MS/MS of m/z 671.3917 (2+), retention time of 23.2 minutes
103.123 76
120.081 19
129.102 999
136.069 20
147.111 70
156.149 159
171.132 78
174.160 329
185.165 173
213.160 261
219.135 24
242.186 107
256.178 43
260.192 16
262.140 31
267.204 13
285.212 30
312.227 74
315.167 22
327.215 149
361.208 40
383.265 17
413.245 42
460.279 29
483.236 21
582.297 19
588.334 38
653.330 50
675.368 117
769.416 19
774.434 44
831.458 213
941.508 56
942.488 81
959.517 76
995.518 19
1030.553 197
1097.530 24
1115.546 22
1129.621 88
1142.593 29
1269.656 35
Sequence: VLVAQGVSGAVVDK, probability 99%
Mods: none
Calculated mass: 1340.7664 Da
Precursor mass error: +1.8 ppm
Bonds covered: 11 of 13
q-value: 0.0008
Precursor neutral mass: 1340.769 Da
Cleavage: one end was not made by the enzyme
Fragment annotation: 147.111 = y1, 262.140 = y2, 361.208 = y3, 460.279 = y4, 588.334 = y6, 675.368 = y7, 774.434 = y8, 831.458 = y9, 959.517 = y10, 1030.553 = y11, 1129.621 = y12, 213.160 = b2, 312.227 = b3, 383.265 = b4, 129.102 = y1-H2O, 941.508 = y10-H2O, 942.488 = y10-NH3, 185.165 = a2, 315.167 = int VSGA

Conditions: Enzymatic digestion was performed using trypsin.